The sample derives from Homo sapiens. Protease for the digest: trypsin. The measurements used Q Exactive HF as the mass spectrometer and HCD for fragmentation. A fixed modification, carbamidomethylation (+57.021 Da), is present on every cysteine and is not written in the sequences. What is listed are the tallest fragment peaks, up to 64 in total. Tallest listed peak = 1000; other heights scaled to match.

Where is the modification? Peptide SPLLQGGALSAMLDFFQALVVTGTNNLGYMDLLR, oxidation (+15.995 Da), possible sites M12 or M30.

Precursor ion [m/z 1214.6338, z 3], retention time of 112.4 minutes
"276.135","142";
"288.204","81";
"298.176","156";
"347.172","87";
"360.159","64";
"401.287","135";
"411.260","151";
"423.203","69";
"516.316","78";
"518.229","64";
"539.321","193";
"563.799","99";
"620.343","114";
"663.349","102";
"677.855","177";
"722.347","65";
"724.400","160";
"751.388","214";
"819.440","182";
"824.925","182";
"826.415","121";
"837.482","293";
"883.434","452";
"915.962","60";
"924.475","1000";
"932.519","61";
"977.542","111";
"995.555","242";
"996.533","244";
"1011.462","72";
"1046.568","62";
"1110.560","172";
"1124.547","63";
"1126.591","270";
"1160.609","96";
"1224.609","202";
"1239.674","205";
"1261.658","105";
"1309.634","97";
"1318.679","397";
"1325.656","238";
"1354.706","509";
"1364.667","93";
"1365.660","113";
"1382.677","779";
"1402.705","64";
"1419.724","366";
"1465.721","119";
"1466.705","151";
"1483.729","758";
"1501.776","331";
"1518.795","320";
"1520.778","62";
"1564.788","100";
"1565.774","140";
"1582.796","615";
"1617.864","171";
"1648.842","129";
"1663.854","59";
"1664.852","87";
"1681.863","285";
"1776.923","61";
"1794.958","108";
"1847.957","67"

Position of the modification: M30. Written out: SPLLQGGALSAMLDFFQALVVTGTNNLGYM[Oxidation]DLLR. The fragment evidence, y12 at 1382.677, y13 at 1483.729 and y14 at 1582.796, agrees with M30 but not with M12.

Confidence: highly likely
Other candidates: PSLLQGGALSAMLDFFQALVVTGTNNLGYM[Oxidation]DLLR - less likely
Peak identities (top candidate): y12 = 1382.677 | y13 = 1483.729 | y14 = 1582.796 | b14 = 1354.706 | y7 = 883.434 | y12-CH4SO = 1318.679 | y13-CH4SO = 1419.724 | b15 = 1501.776 | y14-CH4SO = 1518.795 | b9 = 837.482 | y15 = 1681.863 | b12 = 1126.591 | y8 = 996.533 | b11 = 995.555 | y11 = 1325.656 | b13 = 1239.674 | y10 = 1224.609 | b5 = 539.321 | y7-CH4SO = 819.440 | y9 = 1110.560 | y15-CH4SO = 1617.864 | b8 = 724.400 | b3 = 298.176 | y13-NH3 = 1466.705 | b4 = 411.260 | int FQ = 276.135 | y14-NH3 = 1565.774 | y3 = 401.287 | b16 = 1648.842 | y6 = 826.415 | y13-H2O = 1465.721 | y12-NH3 = 1365.660 | b11-H2O = 977.542 | y16 = 1794.958 | y11-CH4SO = 1261.658 | y5 = 663.349 | y14-H2O = 1564.788 | y10-CH4SO = 1160.609 | y12-H2O = 1364.667 | y15-NH3 = 1664.852 | int FQA = 347.172 | y2 = 288.204 | y4 = 516.316 | int FFQ = 423.203 | b18 = 1847.957 | int MLD = 360.159 | y9-CH4SO = 1046.568 | b17 = 1776.923 | y8-CH4SO = 932.519 | y15-H2O = 1663.854